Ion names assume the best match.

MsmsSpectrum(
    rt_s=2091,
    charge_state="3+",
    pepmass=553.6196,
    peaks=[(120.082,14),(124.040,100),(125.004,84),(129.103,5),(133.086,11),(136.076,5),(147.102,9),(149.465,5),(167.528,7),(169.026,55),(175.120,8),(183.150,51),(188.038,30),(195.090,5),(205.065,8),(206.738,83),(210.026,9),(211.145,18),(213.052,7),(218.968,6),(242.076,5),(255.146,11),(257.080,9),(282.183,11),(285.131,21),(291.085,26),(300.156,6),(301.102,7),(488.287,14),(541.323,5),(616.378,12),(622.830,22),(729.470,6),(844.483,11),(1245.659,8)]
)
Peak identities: 175.120 (y1) | 205.065 (b2) | 488.287 (y4) | 616.378 (y5) | 622.830 (y11++) | 729.470 (y6) | 844.483 (y7)
Top hit: GM(+15.99)PLADDVDLKELAR [high, 90%]
Modified residues: oxidation on M2
Molecular formula: C70H119N19O25S
Error: +1.5 ppm
Explained intensity: 12%
Bond coverage: 7 of 14
Precursor neutral mass: 1657.837 Da
Order taken from the database: G1-M2, P3-L4, A5-V8, E12-A14

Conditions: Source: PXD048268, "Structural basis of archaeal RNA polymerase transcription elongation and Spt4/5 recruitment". This one is from Pyrococcus furiosus. Conditions of this sample: strain: HisOnly; material: His-tag affinity eluate from cell lysate; genotype: plasmid expressing 6xHis-tag only; treatment: pulldown bait: His-tag only (control); time: 12 hours growth; medium: half-strength SME with yeast extract, peptone, pyruvate; setting: 95 °C, anaerobic. Peptides were generated by digestion with trypsin. MS used: Q Exactive HF.